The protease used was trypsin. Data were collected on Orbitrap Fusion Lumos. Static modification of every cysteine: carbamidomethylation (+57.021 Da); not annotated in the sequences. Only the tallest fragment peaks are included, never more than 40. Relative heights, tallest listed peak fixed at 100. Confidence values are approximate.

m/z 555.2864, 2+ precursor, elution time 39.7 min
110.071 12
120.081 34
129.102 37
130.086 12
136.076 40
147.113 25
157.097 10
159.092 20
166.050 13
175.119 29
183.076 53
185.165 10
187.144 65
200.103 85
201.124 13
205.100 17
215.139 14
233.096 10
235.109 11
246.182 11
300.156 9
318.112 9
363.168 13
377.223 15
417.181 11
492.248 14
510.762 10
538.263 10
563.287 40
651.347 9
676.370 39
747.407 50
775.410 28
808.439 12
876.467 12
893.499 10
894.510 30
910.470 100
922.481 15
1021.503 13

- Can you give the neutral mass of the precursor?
  1108.558 Da = 2 × (m/z − 1.00728).

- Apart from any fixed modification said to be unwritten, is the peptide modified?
  Nope.

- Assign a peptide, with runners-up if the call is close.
  AQYAIADMVK
Confidence in the match: confident, 99%
Other possibilities: nothing close

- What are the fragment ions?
  129.102,y1-H2O
130.086,y1-NH3
136.076,immonium Y
147.113,y1
183.076,b2-NH3
200.103,b2
235.109,int(YA)
246.182,y2
300.156,int(IAD)
318.112,int(ADM)
363.168,b3
377.223,y3
417.181,b4-NH3
492.248,y4
510.762,y9-H2O++
563.287,y5
676.370,y6
747.407,y7
910.470,y8
1021.503,y9-NH3

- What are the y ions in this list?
  y1, y2, y3, y4, y5, y6, y7 and y8.

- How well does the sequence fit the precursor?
  A theoretical m/z of 555.2866 puts the error at -0.4 ppm.